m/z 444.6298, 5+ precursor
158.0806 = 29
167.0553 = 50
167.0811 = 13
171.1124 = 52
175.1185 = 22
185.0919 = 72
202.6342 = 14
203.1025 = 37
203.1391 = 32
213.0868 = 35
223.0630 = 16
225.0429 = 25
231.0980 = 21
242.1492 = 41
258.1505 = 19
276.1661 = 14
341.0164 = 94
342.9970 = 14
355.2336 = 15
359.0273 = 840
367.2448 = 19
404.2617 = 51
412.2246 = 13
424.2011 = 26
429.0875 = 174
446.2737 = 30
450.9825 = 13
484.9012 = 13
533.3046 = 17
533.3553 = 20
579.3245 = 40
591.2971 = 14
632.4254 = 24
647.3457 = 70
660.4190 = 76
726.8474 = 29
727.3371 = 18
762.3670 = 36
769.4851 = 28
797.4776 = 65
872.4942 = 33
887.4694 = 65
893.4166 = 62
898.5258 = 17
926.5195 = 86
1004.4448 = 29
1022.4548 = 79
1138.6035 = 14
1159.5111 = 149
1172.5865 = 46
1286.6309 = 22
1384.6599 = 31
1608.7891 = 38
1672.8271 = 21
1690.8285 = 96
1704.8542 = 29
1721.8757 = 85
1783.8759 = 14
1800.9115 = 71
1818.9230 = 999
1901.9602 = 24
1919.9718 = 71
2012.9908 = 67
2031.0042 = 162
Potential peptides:
1) GLETPLRPPVHEMDNETRK [high, 99%]
PTMs: none
Formula: C94H155N29O31S
Mass error: -1.7 ppm
Intensity explained: 50%
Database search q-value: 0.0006
Annotation: b2 at 171.11, y3 2+ at 202.63, int ET-CO at 203.10, int ET-H2O at 213.09, int ET at 231.10, y4-H2O 2+ at 258.15, int PLR at 367.24, y3 at 404.26, y12 3+ at 484.90, y4 at 533.30, y5 at 647.35, int PLRPPV at 660.42, y12 2+ at 726.85, y6 at 762.37, y7 at 893.42, y8-H2O at 1004.44, y8 at 1022.45, y9 at 1159.51, y13 at 1608.79, y14-NH3 at 1704.85, y14 at 1721.88, y15-H2O at 1800.91, y15 at 1818.92, y16-H2O at 1901.96, y16 at 1919.97, y17-H2O at 2031.00

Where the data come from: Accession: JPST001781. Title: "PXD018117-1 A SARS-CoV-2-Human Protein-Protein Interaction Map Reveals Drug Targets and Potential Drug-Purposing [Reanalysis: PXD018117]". Digestion: trypsin. The mass spectrometer was Q Exactive Plus.